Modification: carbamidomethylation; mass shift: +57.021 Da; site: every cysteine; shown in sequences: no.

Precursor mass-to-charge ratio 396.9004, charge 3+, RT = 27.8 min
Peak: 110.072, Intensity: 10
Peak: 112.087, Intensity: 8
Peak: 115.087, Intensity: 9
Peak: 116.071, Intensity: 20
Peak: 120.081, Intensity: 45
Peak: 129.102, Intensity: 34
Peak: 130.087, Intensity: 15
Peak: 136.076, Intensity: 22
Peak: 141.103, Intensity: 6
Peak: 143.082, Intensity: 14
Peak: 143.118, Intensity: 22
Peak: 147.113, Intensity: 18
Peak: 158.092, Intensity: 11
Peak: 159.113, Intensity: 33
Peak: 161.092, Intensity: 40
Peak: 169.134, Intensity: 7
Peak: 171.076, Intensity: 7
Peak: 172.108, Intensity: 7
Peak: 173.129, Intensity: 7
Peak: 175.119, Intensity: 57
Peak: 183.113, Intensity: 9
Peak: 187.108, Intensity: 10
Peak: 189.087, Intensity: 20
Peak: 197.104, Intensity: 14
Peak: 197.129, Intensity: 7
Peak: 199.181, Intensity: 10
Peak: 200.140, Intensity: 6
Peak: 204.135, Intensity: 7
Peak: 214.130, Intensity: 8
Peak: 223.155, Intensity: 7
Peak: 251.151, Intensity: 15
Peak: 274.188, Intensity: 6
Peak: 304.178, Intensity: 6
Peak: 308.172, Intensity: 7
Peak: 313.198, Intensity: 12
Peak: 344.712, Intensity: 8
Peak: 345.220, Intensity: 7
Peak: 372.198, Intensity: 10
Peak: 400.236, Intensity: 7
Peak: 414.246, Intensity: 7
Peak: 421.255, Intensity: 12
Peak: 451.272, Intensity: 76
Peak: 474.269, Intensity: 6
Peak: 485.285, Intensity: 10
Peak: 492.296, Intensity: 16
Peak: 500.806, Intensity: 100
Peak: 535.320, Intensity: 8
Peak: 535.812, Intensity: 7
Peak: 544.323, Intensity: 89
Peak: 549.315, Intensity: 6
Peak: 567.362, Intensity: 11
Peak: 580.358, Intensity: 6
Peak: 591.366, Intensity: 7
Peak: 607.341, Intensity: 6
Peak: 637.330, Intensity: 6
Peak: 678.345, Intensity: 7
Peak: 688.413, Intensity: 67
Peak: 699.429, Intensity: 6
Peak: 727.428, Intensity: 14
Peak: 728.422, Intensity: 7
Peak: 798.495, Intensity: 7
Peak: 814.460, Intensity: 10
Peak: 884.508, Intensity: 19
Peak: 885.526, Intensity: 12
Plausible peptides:
  TSVGRPVAFVR, probability 99%
Modifications: none
Formula: C53H89N17O14
Calculated monoisotopic mass: 1187.6775 Da
Share of listed intensity explained: 63%
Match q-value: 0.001
Protein: SRA stem-loop-interacting RNA-binding protein, mitochondrial (SLIRP, A0A5F5PJ08)
Location: 14-24
Taxon: Equus caballus
Residues the ladder does not order: G4-R5
Interpreted peaks: 112.087 (R-NH3 immonium), 120.081 (F immonium), 158.092 (y1-NH3), 159.113 (internal SV-CO), 161.092 (a2), 169.134 (internal PV-CO), 171.076 (b2-H2O), 175.119 (y1), 187.108 (internal SV), 189.087 (b2), 197.129 (internal PV), 214.130 (internal GR), 274.188 (y2), 313.198 (internal VGR), 344.712 (y6++), 414.246 (y7-NH3++), 421.255 (y3), 451.272 (y8++), 492.296 (y4), 500.806 (y9++), 535.320 (y10-H2O++), 535.812 (y10-NH3++), 544.323 (y10++), 591.366 (y5), 688.413 (y6), 884.508 (y8-NH3)

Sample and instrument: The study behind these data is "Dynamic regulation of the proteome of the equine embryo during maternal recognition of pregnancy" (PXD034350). Sample species: Equus caballus. Sample conditions: material: embryo (conceptus). Peptides were generated by digestion with trypsin. Acquisition details: instrument Q Exactive HF, fragmentation HCD.